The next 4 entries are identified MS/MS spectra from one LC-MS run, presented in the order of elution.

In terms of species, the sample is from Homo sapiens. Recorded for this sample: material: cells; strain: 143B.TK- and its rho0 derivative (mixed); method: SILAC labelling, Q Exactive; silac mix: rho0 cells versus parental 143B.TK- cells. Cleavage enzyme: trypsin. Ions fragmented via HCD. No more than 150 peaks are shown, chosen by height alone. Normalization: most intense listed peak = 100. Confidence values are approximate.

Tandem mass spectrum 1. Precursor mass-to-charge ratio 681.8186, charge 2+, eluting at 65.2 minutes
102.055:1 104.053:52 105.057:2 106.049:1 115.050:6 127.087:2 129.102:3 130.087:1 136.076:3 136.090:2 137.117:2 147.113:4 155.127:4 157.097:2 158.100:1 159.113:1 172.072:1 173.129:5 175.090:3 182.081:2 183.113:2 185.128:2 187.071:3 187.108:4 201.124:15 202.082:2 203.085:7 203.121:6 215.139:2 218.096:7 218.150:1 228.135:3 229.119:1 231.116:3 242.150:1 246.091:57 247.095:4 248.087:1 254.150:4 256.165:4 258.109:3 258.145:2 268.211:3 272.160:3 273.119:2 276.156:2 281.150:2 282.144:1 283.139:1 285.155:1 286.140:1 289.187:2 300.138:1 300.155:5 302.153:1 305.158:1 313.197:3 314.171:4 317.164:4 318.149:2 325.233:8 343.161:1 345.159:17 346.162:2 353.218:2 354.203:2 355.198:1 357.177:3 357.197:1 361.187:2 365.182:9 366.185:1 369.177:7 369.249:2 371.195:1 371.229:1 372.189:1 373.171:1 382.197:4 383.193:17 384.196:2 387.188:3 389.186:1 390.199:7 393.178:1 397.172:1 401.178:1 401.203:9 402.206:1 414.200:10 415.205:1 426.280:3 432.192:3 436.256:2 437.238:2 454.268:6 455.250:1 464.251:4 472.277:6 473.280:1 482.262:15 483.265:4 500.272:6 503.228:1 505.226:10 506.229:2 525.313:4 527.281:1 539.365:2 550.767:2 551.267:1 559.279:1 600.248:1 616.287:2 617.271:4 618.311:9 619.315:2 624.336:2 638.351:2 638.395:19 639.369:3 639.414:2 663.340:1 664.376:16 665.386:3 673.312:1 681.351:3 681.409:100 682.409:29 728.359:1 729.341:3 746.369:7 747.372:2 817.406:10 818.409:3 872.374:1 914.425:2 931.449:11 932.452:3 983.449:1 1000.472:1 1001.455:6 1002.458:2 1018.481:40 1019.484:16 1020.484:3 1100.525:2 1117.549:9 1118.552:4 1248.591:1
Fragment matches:
* 246.091 = b2
* 104.053 = M immonium
* 1018.481 = y9
* 345.159 = b3
* 1019.484 = y9 M+1
* 201.124 = int. LD-CO
* 931.449 = y8
* 817.406 = y7
* 505.226 = y4
* 1117.549 = y10
* 618.311 = y5
* 746.369 = y6
* 218.096 = a2
* 390.199 = y3
* 1001.455 = y9-NH3
* 203.121 = int. MV-CO
* 115.050 = b1
* 617.271 = b6
* 317.164 = a3
* 147.113 = y1
* 247.095 = b2 M+1
* 1118.552 = y10 M+1
* 187.108 = int. VS
* 932.452 = y8 M+1
* 231.116 = int. MV
* 432.192 = b4
* 729.341 = y6-NH3
* 818.409 = y7 M+1
* 129.102 = y1-H2O
* 1020.484 = y9 M+2
* 357.177 = int. QLD
* 1002.458 = y9-NH3 M+1
* 318.149 = int. MVS
* 276.156 = y2
* 258.145 = y2-H2O
* 1100.525 = y10-NH3
* 619.315 = y5 M+1
* 346.162 = b3 M+1
* 914.425 = y8-NH3
* 747.372 = y6 M+1
* 550.767 = y10-NH3++
* 273.119 = int. SNA
* 202.082 = int. SN
* 506.229 = y4 M+1
* 105.057 = M immonium M+1
* 616.287 = y11-NH3++
* 130.087 = y1-NH3
* 401.178 = int. SNAQ
* 229.119 = int. LD
* 1000.472 = y9-H2O
* 559.279 = y10++
* 1248.591 = y11
* 343.161 = int. LDN
* 102.055 = E immonium
* 728.359 = y6-H2O
* 242.150 = int. QL
* 373.171 = y3-NH3
* 372.189 = y3-H2O
* 551.267 = y10-NH3++ M+1
* 673.312 = precursor-NH3++
* 600.248 = b6-NH3
* 300.138 = int. MVS-H2O
* 159.113 = int. VS-CO
Likeliest peptide: [Carbamyl]-AMVSNAQLDNEK [0.99]
Mods: carbamylation on the N-terminus
Residues whose order the peaks leave open: none

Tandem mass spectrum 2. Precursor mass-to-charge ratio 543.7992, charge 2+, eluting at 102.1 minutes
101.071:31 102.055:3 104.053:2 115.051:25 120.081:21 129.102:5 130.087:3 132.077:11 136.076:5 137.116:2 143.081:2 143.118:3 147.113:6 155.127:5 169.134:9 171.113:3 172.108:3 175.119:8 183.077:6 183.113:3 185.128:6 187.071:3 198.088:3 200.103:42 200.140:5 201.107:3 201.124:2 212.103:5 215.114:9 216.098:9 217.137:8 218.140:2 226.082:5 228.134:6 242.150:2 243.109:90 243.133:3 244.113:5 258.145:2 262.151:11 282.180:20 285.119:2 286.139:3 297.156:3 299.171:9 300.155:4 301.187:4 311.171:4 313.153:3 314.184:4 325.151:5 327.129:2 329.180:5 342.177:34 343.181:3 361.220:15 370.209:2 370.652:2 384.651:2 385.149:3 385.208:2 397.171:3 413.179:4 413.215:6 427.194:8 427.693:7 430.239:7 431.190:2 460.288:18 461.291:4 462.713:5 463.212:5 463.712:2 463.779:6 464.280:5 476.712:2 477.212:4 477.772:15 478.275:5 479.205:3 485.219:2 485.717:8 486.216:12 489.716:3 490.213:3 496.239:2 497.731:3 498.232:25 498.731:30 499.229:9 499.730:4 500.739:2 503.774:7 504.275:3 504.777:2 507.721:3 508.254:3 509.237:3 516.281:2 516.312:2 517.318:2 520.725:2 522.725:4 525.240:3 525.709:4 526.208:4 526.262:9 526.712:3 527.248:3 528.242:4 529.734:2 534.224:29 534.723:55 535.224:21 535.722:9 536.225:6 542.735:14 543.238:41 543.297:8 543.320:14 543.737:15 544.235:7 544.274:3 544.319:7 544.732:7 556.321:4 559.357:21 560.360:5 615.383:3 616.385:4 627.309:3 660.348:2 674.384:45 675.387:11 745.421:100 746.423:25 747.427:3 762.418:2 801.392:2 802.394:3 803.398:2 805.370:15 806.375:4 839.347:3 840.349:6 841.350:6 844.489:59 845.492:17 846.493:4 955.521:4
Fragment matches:
* 745.421 = y7
* 243.109 = b2
* 844.489 = y8
* 674.384 = y6
* 342.177 = b3
* 101.071 = Q immonium
* 746.423 = y7 M+1
* 115.051 = b1
* 559.357 = y5
* 460.288 = y4
* 845.492 = y8 M+1
* 477.772 = y9-H2O++
* 361.220 = y3
* 675.387 = y6 M+1
* 262.151 = y2
* 215.114 = a2
* 299.171 = int. QVA
* 175.119 = y1
* 413.215 = b4
* 228.134 = int. QV
* 226.082 = b2-NH3
* 200.140 = int. QV-CO
* 325.151 = b3-NH3
* 244.113 = b2 M+1
* 329.180 = y6-NH3++
* 560.360 = y5 M+1
* 478.275 = y9-H2O++ M+1
* 955.521 = y9-NH3
* 461.291 = y4 M+1
* 314.184 = a3
* 846.493 = y8 M+2
* 528.242 = b5
* 747.427 = y7 M+2
* 143.118 = int. VA-CO
* 286.139 = int. VAD
* 187.071 = int. AD
* 343.181 = b3 M+1
* 627.309 = b6
* 171.113 = int. VA
* 385.208 = int. VADV
Likeliest peptide: [Carbamyl]-AQVADVVVSR [0.99]
Mods: carbamylation on the N-terminus
Protein: Fatty acid synthase (FASN, P49327)
Residues whose order the peaks leave open: none

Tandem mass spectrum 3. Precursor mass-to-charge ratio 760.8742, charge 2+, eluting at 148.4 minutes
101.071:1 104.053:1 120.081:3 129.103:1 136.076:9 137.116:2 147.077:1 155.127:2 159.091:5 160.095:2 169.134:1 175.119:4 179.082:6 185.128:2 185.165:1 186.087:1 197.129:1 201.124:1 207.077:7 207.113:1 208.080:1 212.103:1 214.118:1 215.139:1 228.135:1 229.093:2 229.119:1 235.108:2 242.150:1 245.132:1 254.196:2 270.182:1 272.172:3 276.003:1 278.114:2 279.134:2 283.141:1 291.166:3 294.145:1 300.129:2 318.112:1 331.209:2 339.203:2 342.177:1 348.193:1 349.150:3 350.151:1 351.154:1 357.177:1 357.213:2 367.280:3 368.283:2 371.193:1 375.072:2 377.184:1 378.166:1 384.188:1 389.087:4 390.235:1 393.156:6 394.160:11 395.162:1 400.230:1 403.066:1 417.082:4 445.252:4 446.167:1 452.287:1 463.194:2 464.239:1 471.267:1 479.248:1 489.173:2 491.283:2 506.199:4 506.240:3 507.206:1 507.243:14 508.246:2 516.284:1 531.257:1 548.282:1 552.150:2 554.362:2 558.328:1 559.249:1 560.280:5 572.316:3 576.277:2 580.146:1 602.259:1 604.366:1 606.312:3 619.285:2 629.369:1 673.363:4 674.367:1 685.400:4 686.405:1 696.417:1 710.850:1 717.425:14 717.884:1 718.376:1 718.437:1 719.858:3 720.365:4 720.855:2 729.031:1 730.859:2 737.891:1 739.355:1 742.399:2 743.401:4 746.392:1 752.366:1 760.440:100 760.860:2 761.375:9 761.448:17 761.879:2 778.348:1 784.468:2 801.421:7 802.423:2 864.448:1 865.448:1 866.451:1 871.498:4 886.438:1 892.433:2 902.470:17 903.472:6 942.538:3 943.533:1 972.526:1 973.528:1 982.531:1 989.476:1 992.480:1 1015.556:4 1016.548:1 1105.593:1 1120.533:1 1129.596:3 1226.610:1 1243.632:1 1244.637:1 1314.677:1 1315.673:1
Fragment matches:
* 902.470 = y8
* 136.076 = Y immonium
* 207.077 = b1
* 801.421 = y7
* 179.082 = a1
* 903.472 = y8 M+1
* 560.280 = y5
* 673.363 = y6
* 1015.556 = y9
* 445.252 = y4
* 175.119 = y1
* 506.199 = b4
* 1129.596 = y10
* 278.114 = b2
* 619.285 = b5
* 300.129 = int. ANN
* 489.173 = b4-NH3
* 802.423 = y7 M+1
* 331.209 = y3
* 1243.632 = y11
* 602.259 = b5-NH3
* 1244.637 = y11 M+1
* 674.367 = y6 M+1
* 101.071 = Q immonium
* 1226.610 = y11-NH3
* 507.206 = b4 M+1
* 1315.673 = y12 M+1
* 342.177 = int. NNL
* 357.177 = int. QLD
* 1314.677 = y12
* 208.080 = b1 M+1
* 752.366 = precursor-NH3++
Likeliest peptide: [Carbamyl]-YANNLTQLDNGVR [0.99]
Mods: carbamylation on the N-terminus
Protein: Ubiquitin carboxyl-terminal hydrolase 13 (USP13, Q92995)
Residues whose order the peaks leave open: G11-V12

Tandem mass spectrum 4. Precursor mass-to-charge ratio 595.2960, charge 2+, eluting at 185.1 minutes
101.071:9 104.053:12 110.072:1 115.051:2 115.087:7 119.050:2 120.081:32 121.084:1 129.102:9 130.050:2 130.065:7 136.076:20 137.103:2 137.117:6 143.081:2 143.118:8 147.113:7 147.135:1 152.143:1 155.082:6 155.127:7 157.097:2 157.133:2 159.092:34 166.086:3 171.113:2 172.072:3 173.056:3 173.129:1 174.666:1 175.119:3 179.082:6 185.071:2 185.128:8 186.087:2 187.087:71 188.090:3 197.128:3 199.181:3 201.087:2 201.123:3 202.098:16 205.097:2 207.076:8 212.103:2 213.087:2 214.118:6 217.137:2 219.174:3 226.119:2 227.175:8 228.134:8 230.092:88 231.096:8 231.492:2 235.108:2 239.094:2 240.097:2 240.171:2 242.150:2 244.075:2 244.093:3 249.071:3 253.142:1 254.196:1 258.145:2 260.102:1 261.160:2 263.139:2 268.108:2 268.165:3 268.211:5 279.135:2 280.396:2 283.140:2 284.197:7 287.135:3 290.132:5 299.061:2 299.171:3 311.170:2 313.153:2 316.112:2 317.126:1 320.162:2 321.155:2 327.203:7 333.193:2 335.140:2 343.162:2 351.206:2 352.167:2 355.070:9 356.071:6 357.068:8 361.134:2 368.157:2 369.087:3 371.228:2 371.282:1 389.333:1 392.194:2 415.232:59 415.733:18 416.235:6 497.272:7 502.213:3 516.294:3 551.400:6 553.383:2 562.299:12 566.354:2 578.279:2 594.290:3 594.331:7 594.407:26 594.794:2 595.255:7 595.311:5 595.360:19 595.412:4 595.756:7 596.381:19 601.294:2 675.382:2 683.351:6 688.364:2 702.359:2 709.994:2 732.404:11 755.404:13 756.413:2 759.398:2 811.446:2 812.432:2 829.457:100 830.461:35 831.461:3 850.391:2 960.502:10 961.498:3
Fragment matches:
* 829.457 = y7
* 230.092 = b1
* 415.232 = y7++
* 830.461 = y7 M+1
* 159.092 = W immonium
* 415.733 = y7++ M+1
* 202.098 = a1
* 104.053 = M immonium
* 562.299 = y4
* 732.404 = y6
* 960.502 = y8
* 101.071 = Q immonium
* 129.102 = y1-H2O
* 143.118 = int. GI-CO
* 231.096 = b1 M+1
* 497.272 = int. PGITQ
* 147.113 = y1
* 155.082 = int. PG
* 683.351 = int. PGITQW
* 416.235 = y7++ M+2
* 961.498 = y8 M+1
* 831.461 = y7 M+2
* 268.165 = int. PGI
* 675.382 = y5
* 812.432 = y7-NH3
* 333.193 = y2
* 811.446 = y7-H2O
* 171.113 = int. GI
* 361.134 = b2
Likeliest peptide: [Carbamyl]-WMPGITQWK [0.99]
Mods: carbamylation on the N-terminus
Protein: RNA cytosine C(5)-methyltransferase NSUN2 (NSUN2, Q08J23)
Residues whose order the peaks leave open: T6-Q7